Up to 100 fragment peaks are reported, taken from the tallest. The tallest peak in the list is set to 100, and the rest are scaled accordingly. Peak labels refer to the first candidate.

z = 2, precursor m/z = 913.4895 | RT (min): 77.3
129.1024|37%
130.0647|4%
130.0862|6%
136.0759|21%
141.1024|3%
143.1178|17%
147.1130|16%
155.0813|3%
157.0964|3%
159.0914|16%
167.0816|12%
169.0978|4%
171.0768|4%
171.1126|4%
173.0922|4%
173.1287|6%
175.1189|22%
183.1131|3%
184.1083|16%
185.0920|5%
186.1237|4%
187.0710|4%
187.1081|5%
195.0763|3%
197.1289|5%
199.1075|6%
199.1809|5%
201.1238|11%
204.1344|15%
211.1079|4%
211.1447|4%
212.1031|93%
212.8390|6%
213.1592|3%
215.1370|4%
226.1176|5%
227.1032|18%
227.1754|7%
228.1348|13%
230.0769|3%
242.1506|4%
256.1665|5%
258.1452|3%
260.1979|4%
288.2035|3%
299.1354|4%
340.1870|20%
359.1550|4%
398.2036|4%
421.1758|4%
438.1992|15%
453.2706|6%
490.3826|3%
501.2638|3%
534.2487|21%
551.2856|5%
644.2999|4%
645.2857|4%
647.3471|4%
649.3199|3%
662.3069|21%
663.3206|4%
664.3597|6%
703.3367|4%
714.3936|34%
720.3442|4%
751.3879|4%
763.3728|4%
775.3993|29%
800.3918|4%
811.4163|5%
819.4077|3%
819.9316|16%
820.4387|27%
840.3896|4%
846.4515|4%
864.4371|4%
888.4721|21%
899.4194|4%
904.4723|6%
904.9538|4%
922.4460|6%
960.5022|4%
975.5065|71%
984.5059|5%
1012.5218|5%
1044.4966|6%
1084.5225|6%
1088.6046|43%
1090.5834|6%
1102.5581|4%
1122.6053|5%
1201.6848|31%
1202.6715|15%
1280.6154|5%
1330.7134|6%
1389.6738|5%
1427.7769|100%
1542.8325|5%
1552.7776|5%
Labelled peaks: y1 (147.1130), y2 (204.1344), y5 (534.2487), y6 (662.3069), y7 (775.3993), y8 (888.4721), y9 (975.5065), y10 (1088.6046), y11 (1201.6848), y12 (1330.7134), y13 (1427.7769), y13 2+ (714.3936), y15 2+ (819.9316), b2 (187.1081), b4 (398.2036), y1-H2O (129.1024), y1-NH3 (130.0862), y2-H2O (186.1237), y6-H2O (644.2999), y6-NH3 (645.2857), y15-NH3 2+ (811.4163), b2-H2O (169.0978), b7-NH3 (720.3442), a3 (256.1665), precursor-NH3 2+ (904.4723), internal-SP-CO (157.0964), internal-SP-H2O (167.0816), internal-LS-CO (173.1287), internal-LS-H2O (183.1131), internal-PN-CO (184.1083), internal-SP (185.0920), internal-EG (187.0710), internal-PE-CO (199.1075), internal-LL-CO (199.1809), internal-LS (201.1238), internal-PN (212.1031), internal-PE (227.1032), internal-LL (227.1754), internal-LQ (242.1506), internal-SPN (299.1354), internal-PEL (340.1870), internal-PNPE (438.1992), internal-PELL (453.2706), internal-PNPEL (551.2856), y15 2+ 13C (820.4387)
Top candidate: VSPNPELLSLLQNSEGK via the M+1 peak
How sure: probable, 90%
Modified residues: none | Monoisotopic mass: 1823.9629 Da | Explained intensity: 72% | Bonds covered: 12 of 16 | Protein match: Synaptopodin-2 (SYNPO2, Q9UMS6) | Organism: Homo sapiens | Neutral mass: 1824.964 Da (M+1 peak) | Residues the ladder does not order: V1-S2, P3-N4, N13-E15

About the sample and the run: The sample was prepared from Homo sapiens. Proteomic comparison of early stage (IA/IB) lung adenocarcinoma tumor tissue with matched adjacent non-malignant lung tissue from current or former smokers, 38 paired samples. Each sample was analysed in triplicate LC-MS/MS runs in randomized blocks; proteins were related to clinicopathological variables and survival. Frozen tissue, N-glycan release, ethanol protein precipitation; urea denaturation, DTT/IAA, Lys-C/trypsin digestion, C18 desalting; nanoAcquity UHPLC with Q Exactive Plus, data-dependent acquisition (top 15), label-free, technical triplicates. Proteins were cut into peptides with trypsin. MS/MS fragmentation: HCD.